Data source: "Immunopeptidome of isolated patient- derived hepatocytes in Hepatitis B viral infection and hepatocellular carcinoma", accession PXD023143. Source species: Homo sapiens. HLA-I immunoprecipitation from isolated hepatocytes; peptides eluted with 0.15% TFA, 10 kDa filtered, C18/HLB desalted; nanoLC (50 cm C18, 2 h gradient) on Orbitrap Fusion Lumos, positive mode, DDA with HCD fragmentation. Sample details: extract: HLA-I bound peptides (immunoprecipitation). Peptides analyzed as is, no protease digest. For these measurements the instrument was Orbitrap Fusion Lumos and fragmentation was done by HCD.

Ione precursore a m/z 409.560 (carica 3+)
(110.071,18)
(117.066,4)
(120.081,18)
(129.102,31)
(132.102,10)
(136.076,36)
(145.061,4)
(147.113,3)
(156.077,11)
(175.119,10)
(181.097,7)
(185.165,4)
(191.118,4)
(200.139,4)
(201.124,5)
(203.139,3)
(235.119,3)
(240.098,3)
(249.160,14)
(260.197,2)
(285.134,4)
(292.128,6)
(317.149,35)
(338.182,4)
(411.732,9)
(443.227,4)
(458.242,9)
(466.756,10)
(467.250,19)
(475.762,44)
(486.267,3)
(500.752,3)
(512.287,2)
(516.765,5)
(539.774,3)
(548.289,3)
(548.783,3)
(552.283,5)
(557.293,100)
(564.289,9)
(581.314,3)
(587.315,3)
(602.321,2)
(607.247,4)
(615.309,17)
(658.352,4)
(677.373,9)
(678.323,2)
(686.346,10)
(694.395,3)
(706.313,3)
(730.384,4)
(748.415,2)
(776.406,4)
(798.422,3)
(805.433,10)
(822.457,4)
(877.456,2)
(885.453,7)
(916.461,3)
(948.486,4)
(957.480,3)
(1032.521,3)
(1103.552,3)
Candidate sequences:
1. IYQQLSRYR [99%]
Mods: none; Elemental formula: C55H87N17O15; Calculated monoisotopic mass: 1225.6568 Da; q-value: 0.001; Residues whose order the peaks leave open: S6-R7
Ion assignments: 136.076 = imm Y, 175.119 = y1, 201.124 = LS internal, 249.160 = a2, 292.128 = YQ internal, 338.182 = y2, 411.732 = y6(2+), 466.756 = y7-18(2+), 467.250 = y7-17(2+), 475.762 = y7(2+), 548.289 = y8-18(2+), 548.783 = y8-17(2+), 557.293 = y8(2+), 564.289 = y4-17, 581.314 = y4, 677.373 = y5-17, 694.395 = y5, 805.433 = y6-17, 822.457 = y6